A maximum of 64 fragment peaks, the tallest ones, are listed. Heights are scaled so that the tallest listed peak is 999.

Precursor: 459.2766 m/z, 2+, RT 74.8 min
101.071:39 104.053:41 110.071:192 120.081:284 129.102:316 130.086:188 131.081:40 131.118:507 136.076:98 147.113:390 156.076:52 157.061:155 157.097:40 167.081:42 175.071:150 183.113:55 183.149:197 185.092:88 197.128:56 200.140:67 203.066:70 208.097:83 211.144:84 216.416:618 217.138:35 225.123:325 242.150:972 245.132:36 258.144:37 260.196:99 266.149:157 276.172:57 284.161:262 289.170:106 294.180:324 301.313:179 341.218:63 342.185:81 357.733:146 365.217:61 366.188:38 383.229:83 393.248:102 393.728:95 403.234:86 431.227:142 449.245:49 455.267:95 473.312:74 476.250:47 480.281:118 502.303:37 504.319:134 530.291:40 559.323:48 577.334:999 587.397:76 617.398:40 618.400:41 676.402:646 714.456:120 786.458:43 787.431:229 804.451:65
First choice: LQVPSVFK [high, 99%]
Calculated monoisotopic mass: 916.5382 Da
Matched intensity: 60%
Bond coverage: 6 of 7
Protein match: Sodium-driven chloride bicarbonate exchanger (Slc4a10, Q5DTL9)
Position in protein: 786-793
Neutral mass: 916.539 Da
Order taken from the database: L1-Q2
Interpreted peaks: 147.113 y_1+ | 294.180 y_2+ | 393.248 y_3+ | 480.281 y_4+ | 577.334 y_5+ | 289.170 y_5++ | 676.402 y_6+ | 242.150 b_2+ | 341.218 b_3+ | 129.102 y_1-H2O+ | 130.086 y_1-NH3+ | 276.172 y_2-H2O+ | 559.323 y_5-H2O+ | 787.431 y_7-NH3+ | 393.728 y_7-H2O++ | 225.123 b_2-NH3+ | 157.097 PS-CO internal | 167.081 PS-H2O internal | 185.092 PS internal | 197.128 VP internal | 266.149 VPS-H2O internal | 284.161 VPS internal | 383.229 VPSV internal | 431.227 PSVF internal | 101.071 Q immonium | 120.081 F immonium

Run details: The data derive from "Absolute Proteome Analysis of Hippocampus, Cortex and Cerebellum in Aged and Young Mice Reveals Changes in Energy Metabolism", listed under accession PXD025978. Sample from Mus musculus. Recorded for this sample: strain: C57BL/10J; extract: SDS lysate, MED FASP LysC and trypsin digest. The enzyme used for digestion was trypsin. Instrument: Q Exactive HF; fragmentation: HCD.